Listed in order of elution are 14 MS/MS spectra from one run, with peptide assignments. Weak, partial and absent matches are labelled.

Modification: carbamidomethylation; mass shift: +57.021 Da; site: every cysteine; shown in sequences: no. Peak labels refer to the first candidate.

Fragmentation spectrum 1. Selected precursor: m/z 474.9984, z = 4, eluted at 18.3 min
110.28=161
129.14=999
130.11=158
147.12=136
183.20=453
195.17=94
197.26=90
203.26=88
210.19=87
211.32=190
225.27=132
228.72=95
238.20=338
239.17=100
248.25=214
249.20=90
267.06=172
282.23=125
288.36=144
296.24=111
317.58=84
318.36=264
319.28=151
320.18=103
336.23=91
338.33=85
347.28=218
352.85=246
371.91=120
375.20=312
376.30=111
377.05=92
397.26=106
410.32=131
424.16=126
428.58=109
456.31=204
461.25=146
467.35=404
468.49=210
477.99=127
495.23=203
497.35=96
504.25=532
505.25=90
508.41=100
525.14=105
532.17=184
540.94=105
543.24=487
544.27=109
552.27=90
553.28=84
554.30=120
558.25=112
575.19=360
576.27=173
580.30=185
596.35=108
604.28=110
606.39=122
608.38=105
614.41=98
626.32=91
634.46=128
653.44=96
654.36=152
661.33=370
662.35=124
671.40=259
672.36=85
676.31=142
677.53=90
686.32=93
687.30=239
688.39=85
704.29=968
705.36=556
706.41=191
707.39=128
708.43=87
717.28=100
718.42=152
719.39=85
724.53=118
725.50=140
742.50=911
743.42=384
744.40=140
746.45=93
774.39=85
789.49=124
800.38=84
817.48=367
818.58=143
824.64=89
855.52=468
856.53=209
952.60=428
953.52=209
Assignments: y1 (147.12) | y2 (248.25) | y3 (319.28) | y4 (456.31) | y5 (543.24) | y6 (671.40) | y7 (742.50) | y8 (855.52) | y8²⁺ (428.58) | y9 (952.60) | y10²⁺ (540.94) | b2 (238.20) | b3 (375.20) | b4 (504.25) | b5 (575.19) | b5²⁺ (288.36) | b6 (704.29) | b6²⁺ (352.85) | b7 (817.48) | y1-H2O (129.14) | y6-NH3 (654.36) | b6-H2O (686.32) | a2 (210.19) | b3 iso1 (376.30) | b4 iso1 (505.25) | y5 iso1 (544.27) | b5 iso1 (576.27) | y6 iso1 (672.36) | b6 iso1 (705.36) | y7 iso1 (743.42) | b7 iso1 (818.58) | y8 iso1 (856.53) | y9 iso1 (953.52)
Candidate: [Carbamyl]-GHHEAEIKPLAQSHATK
Match probability: 75%
Also possible: [Carbamyl]-GHHEAELKPLAQSHATK 15%
Leucine and isoleucine cannot be told apart here.
Neutral mass: 1895.964 Da

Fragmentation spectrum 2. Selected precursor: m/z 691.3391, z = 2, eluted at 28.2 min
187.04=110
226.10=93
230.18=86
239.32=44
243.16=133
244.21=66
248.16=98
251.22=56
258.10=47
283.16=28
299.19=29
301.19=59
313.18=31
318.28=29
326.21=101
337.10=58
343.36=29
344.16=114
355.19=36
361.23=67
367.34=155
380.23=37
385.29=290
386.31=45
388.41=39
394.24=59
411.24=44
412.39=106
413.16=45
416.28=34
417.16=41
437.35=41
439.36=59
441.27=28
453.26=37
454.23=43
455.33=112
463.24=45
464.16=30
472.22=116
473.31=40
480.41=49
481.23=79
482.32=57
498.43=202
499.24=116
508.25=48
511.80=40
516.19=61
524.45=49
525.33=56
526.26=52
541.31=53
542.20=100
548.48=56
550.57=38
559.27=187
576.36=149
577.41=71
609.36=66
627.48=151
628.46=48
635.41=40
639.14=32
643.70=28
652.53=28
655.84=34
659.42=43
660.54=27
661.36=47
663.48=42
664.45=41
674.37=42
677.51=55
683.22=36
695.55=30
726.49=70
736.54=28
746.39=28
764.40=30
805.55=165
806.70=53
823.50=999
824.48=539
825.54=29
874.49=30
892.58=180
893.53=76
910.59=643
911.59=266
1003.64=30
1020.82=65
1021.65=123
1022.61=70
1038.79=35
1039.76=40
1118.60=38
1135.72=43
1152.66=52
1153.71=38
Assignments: y2 (248.16) | y3 (385.29) | y4 (498.43) | y5 (627.48) | y6 (726.49) | y7 (823.50) | y7²⁺ (412.39) | y8 (910.59) | y10 (1152.66) | b2 (230.18) | b3 (344.16) | b4 (472.22) | b5 (559.27) | y3-H2O (367.34) | y7-H2O (805.55) | y8-H2O (892.58) | y9-NH3 (1021.65) | b3-H2O (326.21) | b4-H2O (454.23) | b4-NH3 (455.33) | b5-H2O (541.31) | b5-NH3 (542.20) | y3 iso1 (386.31) | b4 iso1 (473.31) | y5 iso1 (628.46) | y7-H2O iso1 (806.70) | y7 iso1 (824.48) | y8 iso1 (911.59) | y9-NH3 iso1 (1022.61) | y10 iso1 (1153.71)
Candidate: [Carbamyl]-GENQSPVELHTK
Match probability: 85%
Also possible: -
Mods: carbamylation on the N-terminus
Formula: C57H92N18O22
Taxon: Homo sapiens
Neutral mass: 1380.664 Da

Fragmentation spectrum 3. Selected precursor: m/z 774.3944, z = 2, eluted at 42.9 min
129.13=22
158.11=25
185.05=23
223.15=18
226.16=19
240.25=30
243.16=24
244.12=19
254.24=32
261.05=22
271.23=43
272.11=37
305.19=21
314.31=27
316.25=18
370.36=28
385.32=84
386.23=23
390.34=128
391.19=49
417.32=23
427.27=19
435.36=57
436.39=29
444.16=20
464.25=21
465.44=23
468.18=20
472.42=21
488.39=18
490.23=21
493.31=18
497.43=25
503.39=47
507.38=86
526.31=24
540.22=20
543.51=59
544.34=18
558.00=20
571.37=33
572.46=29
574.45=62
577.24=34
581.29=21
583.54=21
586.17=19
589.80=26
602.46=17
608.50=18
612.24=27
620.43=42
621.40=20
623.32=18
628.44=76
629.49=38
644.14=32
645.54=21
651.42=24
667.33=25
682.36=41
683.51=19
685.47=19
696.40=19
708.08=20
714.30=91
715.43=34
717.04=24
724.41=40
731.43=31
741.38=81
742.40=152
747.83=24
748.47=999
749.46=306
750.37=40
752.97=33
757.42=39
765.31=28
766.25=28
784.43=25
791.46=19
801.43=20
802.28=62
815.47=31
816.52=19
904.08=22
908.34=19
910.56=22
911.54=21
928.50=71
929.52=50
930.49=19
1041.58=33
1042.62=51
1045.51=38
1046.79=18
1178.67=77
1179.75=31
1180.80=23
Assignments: y5 (577.24) | y6 (714.30) | y7 (815.47) | y8 (928.50) | y9 (1041.58) | y10 (1178.67) | b1 (158.11) | b2 (271.23) | b3 (370.36) | b4 (507.38) | b5 (620.43) | y8-H2O (910.56) | b2-NH3 (254.24) | b4-NH3 (490.23) | a2 (243.16) | b5 iso1 (621.40) | y8 iso1 (929.52) | y10 iso1 (1179.75)
Candidate: [Carbamyl]-NLVHIITHGEEKD
Match probability: 85%
Also possible: -
Mods: carbamylation on the N-terminus
Formula: C66H106N20O23
Taxon: Homo sapiens
Neutral mass: 1546.774 Da

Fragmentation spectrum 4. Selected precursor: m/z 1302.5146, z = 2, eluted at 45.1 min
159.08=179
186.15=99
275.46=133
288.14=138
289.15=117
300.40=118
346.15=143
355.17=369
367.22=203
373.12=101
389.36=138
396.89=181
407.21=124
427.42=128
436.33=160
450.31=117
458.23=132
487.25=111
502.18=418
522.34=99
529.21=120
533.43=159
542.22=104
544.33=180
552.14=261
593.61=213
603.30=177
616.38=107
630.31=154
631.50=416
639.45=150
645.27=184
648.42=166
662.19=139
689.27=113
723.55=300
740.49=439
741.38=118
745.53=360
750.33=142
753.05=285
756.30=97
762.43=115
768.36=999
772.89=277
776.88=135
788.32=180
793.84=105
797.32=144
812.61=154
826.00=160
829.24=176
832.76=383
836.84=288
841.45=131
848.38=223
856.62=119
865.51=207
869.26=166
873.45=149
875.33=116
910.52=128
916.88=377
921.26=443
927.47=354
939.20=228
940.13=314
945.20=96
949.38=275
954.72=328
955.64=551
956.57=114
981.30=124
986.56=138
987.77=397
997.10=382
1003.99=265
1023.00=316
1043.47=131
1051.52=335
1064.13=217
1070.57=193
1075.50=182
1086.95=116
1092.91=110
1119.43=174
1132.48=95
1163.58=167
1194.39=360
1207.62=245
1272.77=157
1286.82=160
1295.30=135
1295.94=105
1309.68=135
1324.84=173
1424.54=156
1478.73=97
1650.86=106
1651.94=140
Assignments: y2 (275.46) | y5 (648.42) | y13 (1650.86) | y13²⁺ (826.00) | y15²⁺ (987.77) | y18²⁺ (1194.39) | b4 (502.18) | b5 (631.50) | b6 (768.36) | b7 (954.72) | b10 (1309.68) | y5-H2O (630.31) | y7-H2O (873.45) | b6-H2O (750.33) | a5 (603.30) | a6 (740.49) | y8 or b8 (1051.52) | y9-NH3 or b9-NH3 (1163.58) | y11 or b11 (1424.54) | imm W (159.08)
Candidate: DTWVEHWPEEDECQDEEN[Deamidated]QK
Match probability: 40%
Also possible: DTWVEHWPEEDECQ[Deamidated]DEENQK 25%; DTWVEHWPEEDECQDEENQ[Deamidated]K 15%; DTWVEHWPEEDECQDEENQK isolated at M+1 5%
Taxon: Homo sapiens
Neutral mass: 2603.015 Da

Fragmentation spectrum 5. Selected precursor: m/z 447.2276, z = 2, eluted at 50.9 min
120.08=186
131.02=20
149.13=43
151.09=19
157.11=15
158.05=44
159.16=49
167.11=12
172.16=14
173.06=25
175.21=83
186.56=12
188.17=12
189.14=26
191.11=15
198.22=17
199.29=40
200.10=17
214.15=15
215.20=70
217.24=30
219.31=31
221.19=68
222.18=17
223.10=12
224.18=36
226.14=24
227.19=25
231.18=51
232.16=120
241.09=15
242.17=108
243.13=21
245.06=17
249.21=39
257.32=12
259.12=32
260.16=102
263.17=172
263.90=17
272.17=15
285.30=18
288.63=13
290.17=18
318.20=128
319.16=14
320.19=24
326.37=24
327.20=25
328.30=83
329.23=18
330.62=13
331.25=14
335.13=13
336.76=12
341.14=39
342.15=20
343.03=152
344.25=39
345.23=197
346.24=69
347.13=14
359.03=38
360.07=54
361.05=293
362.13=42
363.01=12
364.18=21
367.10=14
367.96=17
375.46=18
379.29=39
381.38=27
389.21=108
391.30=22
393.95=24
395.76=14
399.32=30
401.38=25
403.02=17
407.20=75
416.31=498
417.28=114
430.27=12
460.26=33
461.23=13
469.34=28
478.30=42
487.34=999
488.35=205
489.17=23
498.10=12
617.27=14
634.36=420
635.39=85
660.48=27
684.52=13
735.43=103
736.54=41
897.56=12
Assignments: y1 (175.21) | y3 (345.23) | y4 (416.31) | y5 (487.34) | y6 (634.36) | y7 (735.43) | b1 (159.16) | b2 (260.16) | b3 (407.20) | b4 (478.30) | y2-NH3 (215.20) | y3-H2O (327.20) | y3-NH3 (328.30) | y4-NH3 (399.32) | y5-H2O (469.34) | b2-H2O (242.17) | b3-H2O (389.21) | b4-H2O (460.26) | a1 (131.02) | a3 (379.29) | y2 or a2 (232.16) | imm F (120.08) | y4 iso1 (417.28) | b4-H2O iso1 (461.23) | y5 iso1 (488.35) | y6 iso1 (635.39) | y7 iso1 (736.54)
Candidate: [Carbamyl]-DTFAALGR
Match probability: 90%
Also possible: -
Mods: carbamylation on the N-terminus
Formula: C38H60N12O13
Neutral mass: 892.441 Da

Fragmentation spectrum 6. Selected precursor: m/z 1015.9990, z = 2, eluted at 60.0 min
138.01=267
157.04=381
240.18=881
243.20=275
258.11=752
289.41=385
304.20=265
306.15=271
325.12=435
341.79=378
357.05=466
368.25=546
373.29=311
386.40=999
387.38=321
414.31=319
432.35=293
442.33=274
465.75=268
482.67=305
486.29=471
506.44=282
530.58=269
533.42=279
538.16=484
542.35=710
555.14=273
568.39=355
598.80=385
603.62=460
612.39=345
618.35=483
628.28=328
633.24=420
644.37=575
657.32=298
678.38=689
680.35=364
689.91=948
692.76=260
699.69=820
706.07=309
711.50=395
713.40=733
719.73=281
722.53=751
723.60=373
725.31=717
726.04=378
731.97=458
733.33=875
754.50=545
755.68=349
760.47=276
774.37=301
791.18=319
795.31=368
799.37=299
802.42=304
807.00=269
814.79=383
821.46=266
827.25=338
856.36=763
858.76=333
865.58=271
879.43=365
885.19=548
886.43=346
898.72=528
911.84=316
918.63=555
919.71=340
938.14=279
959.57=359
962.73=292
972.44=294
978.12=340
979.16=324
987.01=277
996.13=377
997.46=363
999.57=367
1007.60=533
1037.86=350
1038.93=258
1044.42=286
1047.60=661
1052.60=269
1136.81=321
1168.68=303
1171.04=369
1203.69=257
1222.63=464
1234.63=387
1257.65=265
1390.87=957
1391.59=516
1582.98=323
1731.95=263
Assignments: y6 (774.37) | y8 (918.63) | y9 (1047.60) | y12 (1390.87) | y16²⁺ (938.14) | b1 (157.04) | b3 (414.31) | b4 (542.35) | b11 (1257.65) | a2 (258.11) | a3 (386.40) | y8 iso1 (919.71)
Candidate: [Carbamyl]-LEQQVDDLEGSLEQEKK
Match probability: 25%
Also possible: -
Neutral mass: 2029.983 Da

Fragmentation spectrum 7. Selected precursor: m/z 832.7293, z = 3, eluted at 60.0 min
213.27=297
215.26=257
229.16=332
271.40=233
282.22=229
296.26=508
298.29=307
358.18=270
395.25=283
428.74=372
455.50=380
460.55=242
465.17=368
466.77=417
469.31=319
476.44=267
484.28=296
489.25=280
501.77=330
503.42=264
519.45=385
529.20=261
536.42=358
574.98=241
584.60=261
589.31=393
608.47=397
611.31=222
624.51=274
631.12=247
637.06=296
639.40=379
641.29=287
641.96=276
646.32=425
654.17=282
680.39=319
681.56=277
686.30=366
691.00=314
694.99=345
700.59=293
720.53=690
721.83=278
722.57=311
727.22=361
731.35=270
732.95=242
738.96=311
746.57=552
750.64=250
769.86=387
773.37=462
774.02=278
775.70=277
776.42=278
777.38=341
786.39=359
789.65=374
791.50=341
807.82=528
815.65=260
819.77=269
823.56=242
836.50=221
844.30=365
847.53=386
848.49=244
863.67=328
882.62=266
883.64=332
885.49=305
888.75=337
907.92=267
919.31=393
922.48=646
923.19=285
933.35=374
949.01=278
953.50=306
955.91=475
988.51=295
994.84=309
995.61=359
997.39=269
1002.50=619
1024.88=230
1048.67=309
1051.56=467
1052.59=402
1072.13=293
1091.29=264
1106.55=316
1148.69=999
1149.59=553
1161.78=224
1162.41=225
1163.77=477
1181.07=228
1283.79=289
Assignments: y5 (536.42) | y7 (823.56) | y8 (922.48) | y9 (1051.56) | y10 (1148.69) | y10²⁺ (574.98) | b2 (213.27) | b5 (484.28) | y2-NH3 (215.26) | b4-H2O (395.25)
Candidate: VLTVACAFTGEPTPEVTWSCGGR isolated at M+1
Match probability: 90%
Also possible: -
Mods: only the fixed ones
Formula: C108H167N29O35S2
Taxon: Homo sapiens
Neutral mass: 2495.166 Da (M+1 peak)

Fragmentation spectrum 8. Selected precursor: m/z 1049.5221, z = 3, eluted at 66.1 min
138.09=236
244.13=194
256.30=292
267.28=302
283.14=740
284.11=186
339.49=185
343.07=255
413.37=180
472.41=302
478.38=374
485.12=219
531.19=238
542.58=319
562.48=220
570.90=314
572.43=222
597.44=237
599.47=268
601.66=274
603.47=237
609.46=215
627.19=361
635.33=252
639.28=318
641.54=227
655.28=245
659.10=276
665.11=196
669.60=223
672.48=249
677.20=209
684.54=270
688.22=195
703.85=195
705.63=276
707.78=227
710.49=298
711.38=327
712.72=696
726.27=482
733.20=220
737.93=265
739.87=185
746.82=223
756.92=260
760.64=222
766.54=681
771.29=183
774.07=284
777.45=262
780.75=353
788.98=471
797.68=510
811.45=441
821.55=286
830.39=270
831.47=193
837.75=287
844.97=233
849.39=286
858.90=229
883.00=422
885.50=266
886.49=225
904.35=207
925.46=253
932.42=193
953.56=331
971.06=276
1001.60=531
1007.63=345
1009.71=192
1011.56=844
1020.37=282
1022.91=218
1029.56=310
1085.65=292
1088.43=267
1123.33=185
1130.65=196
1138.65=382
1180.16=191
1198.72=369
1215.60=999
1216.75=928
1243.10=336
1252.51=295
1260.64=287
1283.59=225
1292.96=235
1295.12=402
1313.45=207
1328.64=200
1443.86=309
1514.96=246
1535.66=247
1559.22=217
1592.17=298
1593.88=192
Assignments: y4 (478.38) | y5 (609.46) | y6 (710.49) | y9 (1011.56) | y11 (1215.60) | y12 (1328.64) | y12²⁺ (665.11) | b9 (1138.65) | b12²⁺ (711.38) | b5 or b11²⁺ (655.28) | y11 iso1 (1216.75)
Candidate: FQEHLQLQNLGINPAN[Deamidated]IGFSTLTMESDK
Match probability: 50%
Also possible: FQEHLQLQNLGIN[Deamidated]PANIGFSTLTMESDK 5%
Same sequence; the site is what is uncertain.
Neutral mass: 3145.544 Da

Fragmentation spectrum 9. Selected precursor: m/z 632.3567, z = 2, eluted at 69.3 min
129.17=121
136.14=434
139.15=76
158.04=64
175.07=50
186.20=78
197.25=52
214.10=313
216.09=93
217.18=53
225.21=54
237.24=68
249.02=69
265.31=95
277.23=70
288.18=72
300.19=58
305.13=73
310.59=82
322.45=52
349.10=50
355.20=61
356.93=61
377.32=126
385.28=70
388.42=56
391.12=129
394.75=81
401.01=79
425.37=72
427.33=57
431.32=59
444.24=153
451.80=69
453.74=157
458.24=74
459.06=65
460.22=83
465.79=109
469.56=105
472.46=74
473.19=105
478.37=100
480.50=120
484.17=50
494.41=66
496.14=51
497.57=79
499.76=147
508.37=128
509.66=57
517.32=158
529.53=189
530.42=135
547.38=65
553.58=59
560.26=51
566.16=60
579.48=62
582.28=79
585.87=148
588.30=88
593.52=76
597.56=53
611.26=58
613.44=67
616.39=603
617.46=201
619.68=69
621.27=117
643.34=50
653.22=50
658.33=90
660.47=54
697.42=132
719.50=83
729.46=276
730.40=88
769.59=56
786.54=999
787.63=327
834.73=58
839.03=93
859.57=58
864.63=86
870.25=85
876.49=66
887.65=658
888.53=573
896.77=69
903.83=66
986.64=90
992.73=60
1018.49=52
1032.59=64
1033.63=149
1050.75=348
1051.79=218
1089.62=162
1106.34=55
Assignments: y1 (175.07) | y2 (288.18) | y4 (458.24) | y5 (529.53) | y6 (616.39) | y7 (729.46) | y8 (786.54) | y9 (887.65) | y9²⁺ (444.24) | y10 (1050.75) | b2 (214.10) | b3 (377.32) | b4 (478.37) | b11 (1089.62) | y8-NH3 (769.59) | y10-H2O (1032.59) | y10-NH3 (1033.63) | b4-H2O (460.22) | b5-H2O (517.32) | a2 (186.20) | a3 (349.10) | imm Y (136.14) | y6 iso1 (617.46) | y7 iso1 (730.40) | y8 iso1 (787.63) | y10 iso1 (1051.79)
Candidate: [Carbamyl]-GIYTGLSAGLLR
Match probability: 85%
Also possible: -
Mods: carbamylation on the N-terminus
Formula: C56H94N16O17
Taxon: Homo sapiens
Neutral mass: 1262.699 Da

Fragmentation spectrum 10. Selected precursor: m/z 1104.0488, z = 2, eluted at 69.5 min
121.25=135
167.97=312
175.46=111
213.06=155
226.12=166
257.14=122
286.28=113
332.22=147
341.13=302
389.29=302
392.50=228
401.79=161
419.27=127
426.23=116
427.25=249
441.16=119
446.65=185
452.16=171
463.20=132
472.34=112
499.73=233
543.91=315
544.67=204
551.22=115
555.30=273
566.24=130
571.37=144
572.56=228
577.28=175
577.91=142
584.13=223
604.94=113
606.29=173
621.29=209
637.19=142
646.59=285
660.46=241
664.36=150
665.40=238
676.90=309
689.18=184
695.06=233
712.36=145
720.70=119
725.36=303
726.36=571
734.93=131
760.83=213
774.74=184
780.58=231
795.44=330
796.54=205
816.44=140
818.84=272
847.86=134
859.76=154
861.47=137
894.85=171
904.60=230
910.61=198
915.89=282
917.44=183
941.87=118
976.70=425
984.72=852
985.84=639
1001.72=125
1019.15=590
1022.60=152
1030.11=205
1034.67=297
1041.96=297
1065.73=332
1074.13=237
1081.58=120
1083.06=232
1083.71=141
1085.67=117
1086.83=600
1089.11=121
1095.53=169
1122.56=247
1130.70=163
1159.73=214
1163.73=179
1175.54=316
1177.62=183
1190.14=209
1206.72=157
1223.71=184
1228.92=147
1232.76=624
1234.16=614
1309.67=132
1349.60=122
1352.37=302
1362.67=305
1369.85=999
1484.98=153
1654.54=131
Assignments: y6 (646.59) | y9 (984.72) | y10 (1085.67) | y11 (1232.76) | y12 (1369.85) | b6 (725.36) | b9 (1122.56) | b10 (1223.71) | b5-NH3 (577.28) | a4 (452.16) | a5 (566.24) | y9 iso1 (985.84)
Candidate: [Carbamyl]-ESGYNMIHFTPLQTLGLSR
Match probability: 25%
Also possible: -
Neutral mass: 2206.083 Da

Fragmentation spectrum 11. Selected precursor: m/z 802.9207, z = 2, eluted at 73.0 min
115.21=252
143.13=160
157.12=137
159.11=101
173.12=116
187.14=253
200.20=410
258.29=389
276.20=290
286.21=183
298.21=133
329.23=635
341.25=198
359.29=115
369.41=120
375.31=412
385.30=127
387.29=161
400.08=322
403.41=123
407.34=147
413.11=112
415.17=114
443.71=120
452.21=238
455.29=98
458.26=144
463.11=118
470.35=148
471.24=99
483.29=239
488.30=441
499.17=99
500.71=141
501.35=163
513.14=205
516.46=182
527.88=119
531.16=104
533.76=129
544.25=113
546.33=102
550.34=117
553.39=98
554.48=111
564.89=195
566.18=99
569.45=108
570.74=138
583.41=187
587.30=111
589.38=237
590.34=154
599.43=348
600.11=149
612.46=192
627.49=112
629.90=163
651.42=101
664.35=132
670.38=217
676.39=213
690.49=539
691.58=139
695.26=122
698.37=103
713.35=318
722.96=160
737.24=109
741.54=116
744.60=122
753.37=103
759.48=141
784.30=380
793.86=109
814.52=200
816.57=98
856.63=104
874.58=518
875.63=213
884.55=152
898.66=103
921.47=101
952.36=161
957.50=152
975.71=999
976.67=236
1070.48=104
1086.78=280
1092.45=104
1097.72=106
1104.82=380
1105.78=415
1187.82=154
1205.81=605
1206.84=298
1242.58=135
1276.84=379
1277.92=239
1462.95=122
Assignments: y2 (276.20) | y3 (375.31) | y4 (488.30) | y5 (589.38) | y6 (690.49) | y8 (874.58) | y9 (975.71) | y10 (1104.82) | y11 (1205.81) | y12 (1276.84) | y14 (1462.95) | b1 (143.13) | b2 (200.20) | b3 (329.23) | b4 (400.08) | b5 (501.35) | y4-H2O (470.35) | y8-H2O (856.63) | b5-H2O (483.29) | b6-H2O (612.46) | b7-H2O (713.35) | a1 (115.21) | precursor-H2O²⁺ (793.86) | y6 iso1 (691.58) | y8 iso1 (875.63) | y9 iso1 (976.67) | y11 iso1 (1206.84) | y12 iso1 (1277.92)
Candidate: [Carbamyl]-VGEATETALTTLVEK
Match probability: 85%
Also possible: -
Mods: carbamylation on the N-terminus
Formula: C68H117N17O27
Taxon: Homo sapiens
Neutral mass: 1603.827 Da

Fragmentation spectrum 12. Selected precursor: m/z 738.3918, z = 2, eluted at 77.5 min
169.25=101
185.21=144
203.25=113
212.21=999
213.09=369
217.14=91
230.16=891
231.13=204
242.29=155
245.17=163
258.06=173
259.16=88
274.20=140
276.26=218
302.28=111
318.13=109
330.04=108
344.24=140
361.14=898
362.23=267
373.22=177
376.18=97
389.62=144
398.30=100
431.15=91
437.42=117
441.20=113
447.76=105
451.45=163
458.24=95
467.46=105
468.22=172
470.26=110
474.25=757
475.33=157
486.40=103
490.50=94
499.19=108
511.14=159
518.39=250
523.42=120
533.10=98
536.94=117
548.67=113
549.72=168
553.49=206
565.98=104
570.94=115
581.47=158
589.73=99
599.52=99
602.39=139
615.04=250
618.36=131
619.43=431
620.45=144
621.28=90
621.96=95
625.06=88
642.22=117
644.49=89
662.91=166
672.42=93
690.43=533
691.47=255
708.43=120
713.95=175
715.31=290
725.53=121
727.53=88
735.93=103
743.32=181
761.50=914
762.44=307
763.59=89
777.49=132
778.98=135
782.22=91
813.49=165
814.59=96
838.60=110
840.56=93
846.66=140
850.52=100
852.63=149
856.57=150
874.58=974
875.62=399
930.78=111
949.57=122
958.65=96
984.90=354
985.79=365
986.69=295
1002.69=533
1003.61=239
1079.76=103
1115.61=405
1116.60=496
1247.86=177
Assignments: y2 (276.26) | y4 (518.39) | y5 (619.43) | y6 (690.43) | y7 (761.50) | y8 (874.58) | y9 (1002.69) | y10 (1115.61) | b2 (230.16) | b3 (361.14) | b4 (474.25) | b5 (602.39) | b9 (958.65) | y6-H2O (672.42) | y8-H2O (856.57) | b2-H2O (212.21) | b3 iso1 (362.23) | b4 iso1 (475.33) | y5 iso1 (620.45) | y6 iso1 (691.47) | y7 iso1 (762.44) | y8 iso1 (875.62) | y9 iso1 (1003.61)
Candidate: [Carbamyl]-SVMLQIAATELEK
Match probability: 90%
Also possible: -
Mods: carbamylation on the N-terminus
Formula: C63H110N16O22S
Taxon: Homo sapiens
Neutral mass: 1474.769 Da

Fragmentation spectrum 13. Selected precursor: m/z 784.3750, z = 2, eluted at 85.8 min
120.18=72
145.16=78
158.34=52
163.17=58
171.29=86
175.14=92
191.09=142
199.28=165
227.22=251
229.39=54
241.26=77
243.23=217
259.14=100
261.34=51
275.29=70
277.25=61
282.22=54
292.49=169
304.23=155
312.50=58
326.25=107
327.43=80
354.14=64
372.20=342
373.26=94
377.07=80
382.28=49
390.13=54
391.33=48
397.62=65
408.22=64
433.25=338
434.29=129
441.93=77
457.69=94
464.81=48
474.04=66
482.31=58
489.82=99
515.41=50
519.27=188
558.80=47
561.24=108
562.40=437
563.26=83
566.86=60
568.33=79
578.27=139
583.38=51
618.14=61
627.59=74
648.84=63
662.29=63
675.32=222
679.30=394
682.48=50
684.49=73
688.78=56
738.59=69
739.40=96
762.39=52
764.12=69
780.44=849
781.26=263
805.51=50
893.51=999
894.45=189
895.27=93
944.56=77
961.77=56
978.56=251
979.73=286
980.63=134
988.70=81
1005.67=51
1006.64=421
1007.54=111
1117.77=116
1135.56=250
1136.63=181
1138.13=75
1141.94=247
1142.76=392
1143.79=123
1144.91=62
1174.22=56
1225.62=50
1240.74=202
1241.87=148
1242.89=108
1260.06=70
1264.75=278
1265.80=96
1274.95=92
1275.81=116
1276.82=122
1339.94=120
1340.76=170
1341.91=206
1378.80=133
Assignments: y1 (175.14) | y4 (578.27) | y5 (679.30) | y6 (780.44) | y7 (893.51) | y8 (1006.64) | y9 (1135.56) | y9²⁺ (568.33) | y10 (1264.75) | b1 (191.09) | b2 (304.23) | b3 (433.25) | b4 (562.40) | b5 (675.32) | y4-NH3 (561.24) | y5-NH3 (662.29) | y6-H2O (762.39) | a1 (163.17) | imm F (120.18) | b3 iso1 (434.29) | b4 iso1 (563.26) | y6 iso1 (781.26) | y7 iso1 (894.45) | y8 iso1 (1007.54) | y9 iso1 (1136.63) | y10 iso1 (1265.80)
Candidate: [Carbamyl]-FLEELLTTQCDR
Match probability: 90%
Also possible: -
Mods: carbamylation on the N-terminus
Formula: C66H106N18O24S
Taxon: Homo sapiens
Neutral mass: 1566.735 Da

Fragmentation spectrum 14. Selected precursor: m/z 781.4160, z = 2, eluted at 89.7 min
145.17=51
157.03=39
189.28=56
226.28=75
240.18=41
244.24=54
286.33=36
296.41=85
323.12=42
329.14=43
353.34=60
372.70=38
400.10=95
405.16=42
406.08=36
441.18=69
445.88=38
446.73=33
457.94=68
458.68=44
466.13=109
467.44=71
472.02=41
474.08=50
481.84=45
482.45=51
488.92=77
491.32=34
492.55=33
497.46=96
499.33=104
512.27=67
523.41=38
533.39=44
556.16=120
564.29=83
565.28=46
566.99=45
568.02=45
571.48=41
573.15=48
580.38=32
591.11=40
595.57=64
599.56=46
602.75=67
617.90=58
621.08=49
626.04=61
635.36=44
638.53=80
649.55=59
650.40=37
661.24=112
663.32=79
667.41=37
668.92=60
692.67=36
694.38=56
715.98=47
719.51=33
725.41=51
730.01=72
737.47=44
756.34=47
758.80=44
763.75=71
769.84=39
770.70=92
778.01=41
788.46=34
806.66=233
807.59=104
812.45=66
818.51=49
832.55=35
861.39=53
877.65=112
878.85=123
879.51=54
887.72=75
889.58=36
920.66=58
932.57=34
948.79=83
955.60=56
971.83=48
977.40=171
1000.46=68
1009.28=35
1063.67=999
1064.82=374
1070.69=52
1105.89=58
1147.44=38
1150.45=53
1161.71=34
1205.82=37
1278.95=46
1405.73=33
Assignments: y4 (564.29) | y6 (806.66) | y7 (877.65) | y9 (1063.67) | y12 (1405.73) | b3 (400.10) | b4 (499.33) | b7 (756.34) | y6-H2O (788.46) | b6-H2O (667.41) | y6 iso1 (807.59) | y9 iso1 (1064.82)
Candidate: [Carbamyl]-LENVSVALEFLER
Match probability: 85%
Also possible: -
Mods: carbamylation on the N-terminus
Formula: C69H112N18O23
Taxon: Homo sapiens
Neutral mass: 1560.817 Da

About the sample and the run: The sample was obtained from Homo sapiens. Conditions of this sample: material: vastus lateralis muscle; clinical group: healthy, physically active; treatment: daily deuterium oxide (D2O) intake; time: day 8 of D2O intake. For digestion, trypsin was used. Instrument and fragmentation method: Q Exactive HF, HCD. Fragment masses are of low resolution, good to about 0.5 m/z.